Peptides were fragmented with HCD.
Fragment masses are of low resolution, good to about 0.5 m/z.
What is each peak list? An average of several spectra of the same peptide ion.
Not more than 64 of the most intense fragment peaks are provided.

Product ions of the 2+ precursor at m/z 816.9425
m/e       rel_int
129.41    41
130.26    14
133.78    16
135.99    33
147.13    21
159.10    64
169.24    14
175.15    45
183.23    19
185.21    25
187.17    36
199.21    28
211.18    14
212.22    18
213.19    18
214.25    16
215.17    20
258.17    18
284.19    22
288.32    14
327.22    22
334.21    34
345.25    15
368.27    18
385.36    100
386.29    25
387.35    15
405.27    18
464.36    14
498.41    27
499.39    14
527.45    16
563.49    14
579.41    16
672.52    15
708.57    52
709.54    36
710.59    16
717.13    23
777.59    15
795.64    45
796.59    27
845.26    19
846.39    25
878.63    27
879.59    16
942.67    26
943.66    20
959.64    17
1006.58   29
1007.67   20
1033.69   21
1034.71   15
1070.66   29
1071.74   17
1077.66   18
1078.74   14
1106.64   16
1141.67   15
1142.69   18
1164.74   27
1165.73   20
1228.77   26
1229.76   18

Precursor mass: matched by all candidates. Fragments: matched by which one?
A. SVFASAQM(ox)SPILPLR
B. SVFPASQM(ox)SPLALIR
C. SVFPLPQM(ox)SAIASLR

A (SVFASAQM(ox)SPILPLR). Series b and y, matched ions: 14 for A, 6 for B and 5 for C.

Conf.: very high, 99%
Peak annotations:
385.36,y3
159.10,a2
708.57,y6
795.64,y7
175.15,y1
187.17,b2
334.21,b3
1070.66,y9
498.41,y4
796.59,y7 iso1
1228.77,y11
942.67,y8
386.29,y3 iso1
943.66,y8 iso1
405.27,b4
1229.76,y11 iso1
368.27,y3-NH3
1071.74,y9 iso1
1141.67,y10
777.59,y7-H2O
169.24,b2-H2O
464.36,a5
563.49,b6
288.32,y2